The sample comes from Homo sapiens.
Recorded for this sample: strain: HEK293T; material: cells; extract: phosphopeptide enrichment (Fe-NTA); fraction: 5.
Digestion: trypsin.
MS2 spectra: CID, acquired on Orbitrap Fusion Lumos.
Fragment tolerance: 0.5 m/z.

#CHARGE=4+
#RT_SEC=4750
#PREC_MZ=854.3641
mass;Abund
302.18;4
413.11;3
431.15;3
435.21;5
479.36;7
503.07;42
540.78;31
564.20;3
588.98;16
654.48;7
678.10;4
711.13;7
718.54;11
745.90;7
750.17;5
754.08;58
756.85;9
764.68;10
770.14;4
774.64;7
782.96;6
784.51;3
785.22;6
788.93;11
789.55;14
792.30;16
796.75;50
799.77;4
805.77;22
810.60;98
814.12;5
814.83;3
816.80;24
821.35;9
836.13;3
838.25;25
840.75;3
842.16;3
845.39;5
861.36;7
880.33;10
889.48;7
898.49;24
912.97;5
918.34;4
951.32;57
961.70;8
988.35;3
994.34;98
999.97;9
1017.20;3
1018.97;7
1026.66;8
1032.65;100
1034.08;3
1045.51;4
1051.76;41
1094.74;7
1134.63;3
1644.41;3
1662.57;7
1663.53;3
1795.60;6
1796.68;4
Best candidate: [+229.1629]-M[+15.9949]LPHAPGVQMQAIPEDAVHEDS[+79.9663]GDEDGED - 0.75; else [+229.1629]-MLPHAPGVQM[+15.9949]QAIPEDAVHEDS[+79.9663]GDEDGED - 0.25
The site of the modification is ambiguous.
Protein's organism: Homo sapiens
Precursor neutral mass: 3413.427 Da
Explained peaks for the leading candidate: 302.18 y3-H2O | 435.21 y4 | 564.20 y5 | 588.98 b9++ | 654.48 b10++ | 718.54 b11++ | 754.08 b12++ | 756.85 b19+++ | 785.22 y14++ | 810.60 b13++ | 838.25 b21+++ | 840.75 y15-H2O++ | 861.36 b22-H3PO4+++ | 880.33 b23-H3PO4+++ | 889.48 y16-H2O++ | 898.49 y16++ | 951.32 b24+++ | 961.70 b25-H3PO4+++ | 994.34 b25+++ | 999.97 b26-H3PO4+++ | 1018.97 b27-H3PO4+++ | 1026.66 b26-H2O+++ | 1032.65 b26+++ | 1051.76 b27+++ | 1134.63 b19++ | 1795.60 y16 | 1796.68 y16 13C